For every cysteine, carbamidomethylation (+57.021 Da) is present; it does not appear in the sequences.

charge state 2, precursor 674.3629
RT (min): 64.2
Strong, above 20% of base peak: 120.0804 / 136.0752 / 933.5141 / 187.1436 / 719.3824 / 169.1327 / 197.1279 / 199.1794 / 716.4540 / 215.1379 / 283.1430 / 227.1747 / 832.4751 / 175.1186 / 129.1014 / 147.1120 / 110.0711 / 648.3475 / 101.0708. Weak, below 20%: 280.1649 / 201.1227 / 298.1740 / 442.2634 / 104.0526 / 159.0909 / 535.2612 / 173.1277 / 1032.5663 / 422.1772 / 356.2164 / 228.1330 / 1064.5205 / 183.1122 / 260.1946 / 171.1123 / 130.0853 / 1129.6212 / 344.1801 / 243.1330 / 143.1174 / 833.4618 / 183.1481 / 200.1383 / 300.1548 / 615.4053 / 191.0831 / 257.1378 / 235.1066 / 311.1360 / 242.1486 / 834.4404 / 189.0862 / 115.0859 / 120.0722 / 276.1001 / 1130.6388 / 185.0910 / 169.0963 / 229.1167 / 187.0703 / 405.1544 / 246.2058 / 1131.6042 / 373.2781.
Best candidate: MSPVTIALISCR
Probability: 99%
PTMs: only the fixed ones; Calculated monoisotopic mass: 1346.7050 Da; Matched intensity: 25%; Backbone bonds with an ion: 9 of 11; Protein: Interleukin-36 alpha (IL36A, Q9UHA7); Species: Homo sapiens; Order taken from the database: M1-S2, S10-C11
Peak annotations:
104.0526  Imm-M
175.1186  y1
191.0831  a2
280.1649  internal PVT-H2O
298.1740  internal PVT
405.1544  y3-NH3
422.1772  y3
535.2612  y4
648.3475  y5
719.3824  y6
832.4751  y7
933.5141  y8
1032.5663  y9
1129.6212  y10

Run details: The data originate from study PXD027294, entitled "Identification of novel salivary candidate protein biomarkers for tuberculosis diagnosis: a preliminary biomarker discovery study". The sample is from Homo sapiens. Recorded for this sample: material: saliva. Protease: trypsin. The measurements used Q Exactive as the mass spectrometer and HCD for fragmentation.